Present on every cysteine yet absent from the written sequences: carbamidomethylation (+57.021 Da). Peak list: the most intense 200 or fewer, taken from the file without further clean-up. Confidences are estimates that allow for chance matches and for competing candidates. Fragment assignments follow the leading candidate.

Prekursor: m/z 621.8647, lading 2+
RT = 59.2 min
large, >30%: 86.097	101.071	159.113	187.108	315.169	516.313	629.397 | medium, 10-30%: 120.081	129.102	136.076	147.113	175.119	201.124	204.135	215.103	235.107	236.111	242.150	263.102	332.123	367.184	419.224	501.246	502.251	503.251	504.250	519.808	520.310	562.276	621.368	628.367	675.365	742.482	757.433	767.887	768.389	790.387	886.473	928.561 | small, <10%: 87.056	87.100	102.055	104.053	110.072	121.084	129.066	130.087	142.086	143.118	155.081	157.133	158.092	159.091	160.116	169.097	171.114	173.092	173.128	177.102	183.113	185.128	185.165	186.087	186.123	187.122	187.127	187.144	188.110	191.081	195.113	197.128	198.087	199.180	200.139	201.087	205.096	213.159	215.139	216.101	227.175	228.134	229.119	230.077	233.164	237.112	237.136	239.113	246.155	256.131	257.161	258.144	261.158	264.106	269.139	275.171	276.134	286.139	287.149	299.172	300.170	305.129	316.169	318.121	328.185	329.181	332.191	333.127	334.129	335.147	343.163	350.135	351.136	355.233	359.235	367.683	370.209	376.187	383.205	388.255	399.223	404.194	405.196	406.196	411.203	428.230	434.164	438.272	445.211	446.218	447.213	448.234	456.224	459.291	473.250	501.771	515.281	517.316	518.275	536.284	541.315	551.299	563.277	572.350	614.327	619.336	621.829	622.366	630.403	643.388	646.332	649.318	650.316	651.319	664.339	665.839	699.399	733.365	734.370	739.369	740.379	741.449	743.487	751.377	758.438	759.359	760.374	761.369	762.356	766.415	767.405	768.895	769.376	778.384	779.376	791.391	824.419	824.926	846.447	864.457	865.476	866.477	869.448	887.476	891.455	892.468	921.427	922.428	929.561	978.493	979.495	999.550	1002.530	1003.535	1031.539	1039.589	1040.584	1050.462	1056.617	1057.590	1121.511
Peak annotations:
147.113 → y1 +K
275.171 → y2 +Q
388.255 → y3 +L
459.291 → y4 +A
516.313 → y5 +G
629.397 → y6 +I
742.482 → y7 +I
928.561 → y8 +W
1056.617 → y9 +Q
187.108 → b2 +SV
315.169 → b3 +Q
501.246 → b4 +W
614.327 → b5 +I
129.102 → y1-H2O
130.087 → y1-NH3
257.161 → y2-H2O
258.144 → y2-NH3
1039.589 → y9-NH3
169.097 → b2-H2O
767.405 → b7-NH3
159.113 → a2
473.250 → a4
129.066 → int(GA)
143.118 → int(IG-CO)
157.133 → int(AL-CO)
171.114 → int(IG)
185.128 → int(AL)
199.180 → int(II-CO)
200.139 → int(VQ-CO)
227.175 → int(II)
228.134 → int(VQ)
242.150 → int(LQ)
300.170 → int(WI)
355.233 → int(IIGA)
370.209 → int(GALQ)
428.230 → int(QWI)
541.315 → int(QWII)
86.097 → L/I immonium
101.071 → Q immonium
159.091 → W immonium
87.100 → L/I immonium isotope
160.116 → a2 isotope
316.169 → b3 isotope
517.316 → y5 isotope
630.403 → y6 isotope
743.487 → y7 isotope
929.561 → y8 isotope
1040.584 → y9-NH3 isotope
Sequence: SVQWIIGALQK (0.99)
Modifications: none
Monoisotopic mass: 1241.7132 Da
Precursor error: +1.3 ppm
Bond coverage: 9 of 10
From protein: Acyl-coenzyme A oxidase (PSYICH_LOCUS4489, A0A9P0G630)
Protein positions: 484-494
Species: Psylliodes chrysocephalus
Neutral mass: 1241.715 Da
Stretches of unproven order: S1-V2
Probable co-eluting peptide: DVIGFNDVHVFTVSQGK [z=3] - y2 204.135, b2 215.103, b3 328.185, y3 332.191, y4 419.224, y6 619.336, y8 865.476, y9 1002.530

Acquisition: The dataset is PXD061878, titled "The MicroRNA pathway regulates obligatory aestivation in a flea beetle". Species: Psylliodes chrysocephalus. Recorded for this sample: material: whole body, adult females (pool of 4). Cleavage enzyme: trypsin. The fragmentation method was HCD, and the measurements were made on Q Exactive.